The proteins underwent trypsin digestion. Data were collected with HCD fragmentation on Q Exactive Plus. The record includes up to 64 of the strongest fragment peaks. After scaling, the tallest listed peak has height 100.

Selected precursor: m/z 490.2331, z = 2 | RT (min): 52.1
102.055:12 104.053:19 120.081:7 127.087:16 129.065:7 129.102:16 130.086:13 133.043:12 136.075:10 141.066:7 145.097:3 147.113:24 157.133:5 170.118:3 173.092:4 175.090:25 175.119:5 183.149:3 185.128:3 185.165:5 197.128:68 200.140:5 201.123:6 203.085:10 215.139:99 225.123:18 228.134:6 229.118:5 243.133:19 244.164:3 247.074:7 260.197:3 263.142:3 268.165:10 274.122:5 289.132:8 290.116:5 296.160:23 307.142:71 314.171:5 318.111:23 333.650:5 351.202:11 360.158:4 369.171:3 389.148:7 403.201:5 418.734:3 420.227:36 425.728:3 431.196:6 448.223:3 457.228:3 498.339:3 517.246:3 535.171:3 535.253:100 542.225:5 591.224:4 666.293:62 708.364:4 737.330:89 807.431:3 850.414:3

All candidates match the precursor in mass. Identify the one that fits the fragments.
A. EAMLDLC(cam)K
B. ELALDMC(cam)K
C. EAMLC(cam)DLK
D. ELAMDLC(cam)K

D, namely ELAMDLC(cam)K. Ion matches (b and y): 5 for A, 9 for B, 4 for C and 11 for D.

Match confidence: secure
Interpreted peaks: y1 147.113; y2 307.142; y3 420.227; y4 535.253; y5 666.293; y5^2 333.650; y6 737.330; y6^2 369.171; y7 850.414; b2 243.133; b3 314.171; y1-H2O 129.102; y1-NH3 130.086; y2-H2O 289.132; y2-NH3 290.116; y3-NH3 403.201; y4-H2O 517.246; b2-H2O 225.123; b3-H2O 296.160; b5-H2O 542.225; a1 102.055; a2 215.139; int(LA-CO) 157.133; int(AM-CO) 175.090; int(LA) 185.128; int(DL-CO) 201.123; int(AM) 203.085; int(DL) 229.118; int(MD) 247.074; int(LC(cam)) 274.122; int(AMD) 318.111; int(MDL) 360.158; int(DLC(cam)) 389.148; int(LAMD) 431.196; imm M 104.053; imm C(cam) 133.043